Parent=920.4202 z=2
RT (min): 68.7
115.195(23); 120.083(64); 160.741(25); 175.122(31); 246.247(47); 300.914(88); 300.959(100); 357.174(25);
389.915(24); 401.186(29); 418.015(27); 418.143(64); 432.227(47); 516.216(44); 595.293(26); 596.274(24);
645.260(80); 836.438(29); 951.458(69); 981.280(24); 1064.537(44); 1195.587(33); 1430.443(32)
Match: (pyro)-QAAFDEMIDQLYAADR
Certainty: 90%
Mods: cyclisation to pyroglutamate on the N-terminus
Formula: C80H118N20O28S
Monoisotopic mass: 1838.8145 Da
Precursor mass error: +6.2 ppm
Share of listed intensity explained: 50%
Bond coverage: 9 of 15
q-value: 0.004
Measured neutral mass: 1838.826 Da
Stretches of unproven order: Q1-F4, Q10-L11, A13-D15
Peak identities:
mz,ion
175.122,y1
432.227,y4
595.293,y5
836.438,y7
951.458,y8
1064.537,y9
1195.587,y10
401.186,b4
516.216,b5
645.260,b6
120.083,F immonium

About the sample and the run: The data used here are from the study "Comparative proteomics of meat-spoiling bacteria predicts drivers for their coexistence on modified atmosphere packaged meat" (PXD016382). The sample: material: bacterial cells; medium: meat simulation medium; time: exponential growth phase. Protease for the digest: trypsin. The instrument in this experiment was Q Exactive HF-X; ions were fragmented by HCD.